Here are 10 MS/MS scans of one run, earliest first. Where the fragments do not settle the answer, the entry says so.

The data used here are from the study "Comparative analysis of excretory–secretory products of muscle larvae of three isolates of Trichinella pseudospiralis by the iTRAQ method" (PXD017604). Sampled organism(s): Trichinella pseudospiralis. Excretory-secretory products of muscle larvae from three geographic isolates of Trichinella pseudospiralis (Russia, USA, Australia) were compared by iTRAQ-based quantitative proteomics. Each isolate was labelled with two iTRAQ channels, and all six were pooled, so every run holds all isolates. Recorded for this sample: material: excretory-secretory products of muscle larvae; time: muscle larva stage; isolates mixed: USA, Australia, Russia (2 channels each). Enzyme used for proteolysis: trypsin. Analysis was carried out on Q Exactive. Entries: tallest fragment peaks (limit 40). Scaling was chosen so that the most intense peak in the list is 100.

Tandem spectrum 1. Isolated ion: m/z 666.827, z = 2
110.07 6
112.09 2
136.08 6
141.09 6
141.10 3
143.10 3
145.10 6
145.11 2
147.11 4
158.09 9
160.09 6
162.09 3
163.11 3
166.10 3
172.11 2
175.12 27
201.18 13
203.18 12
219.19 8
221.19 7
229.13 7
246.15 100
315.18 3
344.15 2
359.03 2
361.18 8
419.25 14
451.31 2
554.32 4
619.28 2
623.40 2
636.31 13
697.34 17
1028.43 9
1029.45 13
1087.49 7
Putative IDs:
1. [iTRAQ8plex]-NYDFQN[Deamidated]AR | 0.99
Modifications: an iTRAQ 8-plex tag on the N-terminus and deamidation on N6
Observed mass: 1331.639 Da
Order taken from the database: Y2-D3, F4-Q5
Fragment assignments: 175.12 y1, 246.15 y2, 361.18 y3, 636.31 y5, 419.25 b1, 697.34 b3, 1087.49 b6, 158.09 y1-NH3, 229.13 y2-NH3, 344.15 y3-NH3, 619.28 y5-NH3, 554.32 a2, 112.09 immonium R-NH3, 136.08 immonium Y

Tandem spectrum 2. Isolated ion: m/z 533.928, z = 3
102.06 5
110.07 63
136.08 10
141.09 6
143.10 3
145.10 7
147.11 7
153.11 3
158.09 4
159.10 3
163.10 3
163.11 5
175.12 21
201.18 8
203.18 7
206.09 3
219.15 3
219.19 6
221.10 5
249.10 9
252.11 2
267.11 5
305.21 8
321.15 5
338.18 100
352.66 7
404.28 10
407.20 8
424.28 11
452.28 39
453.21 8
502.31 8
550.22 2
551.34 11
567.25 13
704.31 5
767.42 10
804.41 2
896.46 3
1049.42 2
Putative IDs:
1. [iTRAQ8plex]-FVTDEHNN[Deamidated]YR | 0.99
Modifications: an iTRAQ 8-plex tag on the N-terminus and deamidation on N8
Observed mass: 1598.762 Da
Order taken from the database: T3-D4
Fragment assignments: 175.12 y1, 338.18 y2, 453.21 y3, 567.25 y4, 704.31 y5, 352.66 y5++, 1049.42 y8, 452.28 b1, 551.34 b2, 767.42 b4, 896.46 b5, 158.09 y1-NH3, 321.15 y2-NH3, 550.22 y4-NH3, 424.28 a1, 249.10 internal EH-H2O, 252.11 internal HN, 267.11 internal EH, 102.06 immonium E, 110.07 immonium H, 136.08 immonium Y

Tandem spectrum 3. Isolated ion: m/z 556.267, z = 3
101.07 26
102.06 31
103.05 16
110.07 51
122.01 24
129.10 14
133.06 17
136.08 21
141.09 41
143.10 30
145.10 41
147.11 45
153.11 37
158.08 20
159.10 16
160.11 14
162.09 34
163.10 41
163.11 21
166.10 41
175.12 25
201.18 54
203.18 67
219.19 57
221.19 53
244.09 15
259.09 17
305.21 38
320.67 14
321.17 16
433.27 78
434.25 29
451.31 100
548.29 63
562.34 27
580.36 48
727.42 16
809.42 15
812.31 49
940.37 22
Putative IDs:
1. [iTRAQ8plex]-QN[Deamidated]C[Methylthio]DQFEK[iTRAQ8plex] | 0.90
Modifications: an iTRAQ 8-plex tag on the N-terminus, deamidation on N2, methylthio (MMTS) blocking on C3 and an iTRAQ 8-plex tag on K8
Observed mass: 1665.779 Da
Order taken from the database: C3-D4
Fragment assignments: 451.31 y1, 580.36 y2, 727.42 y3, 433.27 b1, 548.29 b2, 812.31 b4, 940.37 b5, 562.34 y2-H2O, 101.07 immonium Q, 102.06 immonium E

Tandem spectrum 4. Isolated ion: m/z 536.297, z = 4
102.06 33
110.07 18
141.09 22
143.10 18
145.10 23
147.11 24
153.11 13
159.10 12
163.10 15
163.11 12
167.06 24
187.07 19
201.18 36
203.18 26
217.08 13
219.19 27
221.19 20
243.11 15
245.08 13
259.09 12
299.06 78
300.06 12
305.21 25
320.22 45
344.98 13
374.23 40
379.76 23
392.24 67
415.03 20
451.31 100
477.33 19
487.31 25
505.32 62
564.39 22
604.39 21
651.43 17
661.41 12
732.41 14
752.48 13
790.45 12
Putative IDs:
1. [iTRAQ8plex]-SIVGEEN[Deamidated]LNETSLK[iTRAQ8plex] | 0.45
2. [iTRAQ8plex]-SIVGEENLN[Deamidated]ETSLK[iTRAQ8plex] | 0.40
Observed mass: 2141.159 Da
Fragment assignments (top candidate): 451.31 y1, 564.39 y2, 651.43 y3, 752.48 y4, 392.24 b1, 505.32 b2, 604.39 b3, 661.41 b4, 790.45 b5, 487.31 b2-H2O, 477.33 a2, 102.06 immonium E, 305.21 tag ion

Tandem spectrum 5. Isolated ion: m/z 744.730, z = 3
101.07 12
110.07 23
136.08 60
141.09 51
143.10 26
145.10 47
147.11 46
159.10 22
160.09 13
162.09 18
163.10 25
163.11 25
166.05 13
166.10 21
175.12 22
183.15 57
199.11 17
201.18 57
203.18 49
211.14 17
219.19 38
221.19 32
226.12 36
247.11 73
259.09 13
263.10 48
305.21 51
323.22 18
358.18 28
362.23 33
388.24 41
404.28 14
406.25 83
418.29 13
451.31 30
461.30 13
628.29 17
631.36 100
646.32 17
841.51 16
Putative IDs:
1. [iTRAQ8plex]-TPQPIM[Oxidation]YSDTVK[iTRAQ8plex]PM | 0.20
2. [iTRAQ8plex]-TPQPIMYSDTVK[iTRAQ8plex]PM[Oxidation] | 0.20
Same sequence; the site is what is uncertain.
Observed mass: 2231.168 Da
Fragment assignments (top candidate): 247.11 y2, 406.25 b1, 631.36 b3, 841.51 b5, 358.18 internal PIM[Oxidation], 101.07 immonium Q, 136.08 immonium Y

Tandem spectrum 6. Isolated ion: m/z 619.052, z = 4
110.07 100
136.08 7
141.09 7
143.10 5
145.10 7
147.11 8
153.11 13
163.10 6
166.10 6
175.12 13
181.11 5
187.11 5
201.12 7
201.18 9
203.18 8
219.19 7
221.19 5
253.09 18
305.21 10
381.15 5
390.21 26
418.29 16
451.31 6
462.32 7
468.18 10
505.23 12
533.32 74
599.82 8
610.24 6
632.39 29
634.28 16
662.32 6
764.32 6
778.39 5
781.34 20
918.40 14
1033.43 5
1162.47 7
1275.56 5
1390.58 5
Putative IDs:
1. [iTRAQ8plex]-IDVVSGAHDIEN[Deamidated]HFEDSQR | 0.99
Modifications: an iTRAQ 8-plex tag on the N-terminus and deamidation on N12
Observed mass: 2472.179 Da
Order taken from the database: V4-A7, S17-Q18
Fragment assignments: 175.12 y1, 390.21 y3, 505.23 y4, 634.28 y5, 781.34 y6, 918.40 y7, 1033.43 y8, 1162.47 y9, 1275.56 y10, 1390.58 y11, 764.32 y12++, 418.29 b1, 533.32 b2, 632.39 b3, 599.82 b9++, 778.39 b12++, 187.11 internal VS, 253.09 internal HD, 381.15 internal GAHD, 110.07 immonium H

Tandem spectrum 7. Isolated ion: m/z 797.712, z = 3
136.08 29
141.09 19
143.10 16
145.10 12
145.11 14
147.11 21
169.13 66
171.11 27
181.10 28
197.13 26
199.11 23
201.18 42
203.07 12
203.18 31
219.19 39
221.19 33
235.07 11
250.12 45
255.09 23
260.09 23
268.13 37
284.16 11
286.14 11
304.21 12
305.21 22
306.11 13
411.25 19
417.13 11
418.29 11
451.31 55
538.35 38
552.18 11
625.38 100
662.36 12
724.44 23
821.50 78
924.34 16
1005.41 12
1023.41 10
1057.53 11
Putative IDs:
1. SDGLSM[Oxidation]AMDVLPTSC[Methylthio]PVSSK[iTRAQ8plex] | 0.60
2. SDGLSMAM[Oxidation]DVLPTSC[Methylthio]PVSSK[iTRAQ8plex] | 0.40
Same sequence; the site is what is uncertain.
Observed mass: 2390.114 Da
Fragment assignments (top candidate): 451.31 y1, 538.35 y2, 625.38 y3, 724.44 y4, 821.50 y5, 411.25 y5++, 1057.53 y7, 203.07 b2, 260.09 b3, 924.34 b9, 1023.41 b10, 284.16 internal PVS, 306.11 internal SM[Oxidation]A

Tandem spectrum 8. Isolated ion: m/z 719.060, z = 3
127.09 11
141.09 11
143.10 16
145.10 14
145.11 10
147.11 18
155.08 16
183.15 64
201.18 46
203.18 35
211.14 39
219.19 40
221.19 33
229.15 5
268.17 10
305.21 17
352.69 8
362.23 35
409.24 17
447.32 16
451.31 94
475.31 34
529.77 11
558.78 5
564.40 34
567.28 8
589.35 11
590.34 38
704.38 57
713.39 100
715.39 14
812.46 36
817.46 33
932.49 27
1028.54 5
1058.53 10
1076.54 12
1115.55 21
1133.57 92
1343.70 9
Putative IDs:
1. [iTRAQ8plex]-GIN[Deamidated]NLDSGGPLVC[Methylthio]LK[iTRAQ8plex] | 0.80
2. [iTRAQ8plex]-GINN[Deamidated]LDSGGPLVC[Methylthio]LK[iTRAQ8plex] | 0.20
Same sequence; the site is what is uncertain.
Observed mass: 2154.158 Da
Fragment assignments (top candidate): 451.31 y1, 564.40 y2, 713.39 y3, 812.46 y4, 362.23 b1, 475.31 b2, 590.34 b3, 704.38 b4, 817.46 b5, 932.49 b6, 1076.54 b8, 1133.57 b9, 1343.70 b11, 1058.53 b8-H2O, 1115.55 b9-H2O, 447.32 a2, 127.09 internal GP-CO, 155.08 internal GP, 183.15 internal PL-CO, 211.14 internal PL, 305.21 tag ion

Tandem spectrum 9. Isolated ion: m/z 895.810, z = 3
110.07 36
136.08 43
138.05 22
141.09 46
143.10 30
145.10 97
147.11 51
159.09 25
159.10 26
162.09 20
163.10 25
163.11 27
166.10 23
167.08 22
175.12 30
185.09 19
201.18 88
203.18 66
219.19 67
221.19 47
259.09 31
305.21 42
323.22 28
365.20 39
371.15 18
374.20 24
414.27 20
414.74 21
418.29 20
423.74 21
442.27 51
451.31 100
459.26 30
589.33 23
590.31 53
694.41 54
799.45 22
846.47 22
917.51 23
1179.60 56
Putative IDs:
1. [iTRAQ8plex]-HFGTVAFDPSANELSLGWK[iTRAQ8plex] with an M+1 precursor | 0.55
2. [iTRAQ8plex]-HFGTVAFDPSAN[Deamidated]ELSLGWK[iTRAQ8plex] | 0.25
Either deamidation, or the instrument picked a heavier isotope.
Observed mass: 2684.408 Da (M+1 peak)
Fragment assignments (top candidate): 451.31 y1, 694.41 y3, 442.27 b1, 589.33 b2, 374.20 b4++, 846.47 b5, 423.74 b5++, 917.51 b6, 459.26 b6++, 1179.60 b8, 590.31 b8++, 365.20 b4-H2O++, 414.74 b5-H2O++, 414.27 a1, 371.15 internal DPSA, 110.07 immonium H, 159.09 immonium W, 305.21 tag ion

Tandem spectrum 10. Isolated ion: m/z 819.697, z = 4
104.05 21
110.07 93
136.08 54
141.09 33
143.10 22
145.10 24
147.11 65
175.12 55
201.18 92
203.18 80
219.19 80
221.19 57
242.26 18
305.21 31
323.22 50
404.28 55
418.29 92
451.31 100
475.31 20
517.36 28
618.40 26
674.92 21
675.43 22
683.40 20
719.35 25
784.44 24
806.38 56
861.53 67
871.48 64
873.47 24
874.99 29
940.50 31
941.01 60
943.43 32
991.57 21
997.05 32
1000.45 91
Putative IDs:
1. [iTRAQ8plex]-VAAQLK[iTRAQ8plex]EEGVN[Deamidated]MIIAVGHSGIQMDR | 0.85
Modifications: an iTRAQ 8-plex tag on the N-terminus, an iTRAQ 8-plex tag on K6 and deamidation on N11
Observed mass: 3274.759 Da
Order taken from the database: A3-E7, E8-N11, M12-I13, I14-V16, G20-D24
Fragment assignments: 175.12 y1, 719.35 y6, 806.38 y7, 943.43 y8, 1000.45 y9, 404.28 b1, 475.31 b2, 674.92 b7++, 874.99 b11++, 997.05 b13++, 675.43 internal LK[iTRAQ8plex]E, 104.05 immonium M, 110.07 immonium H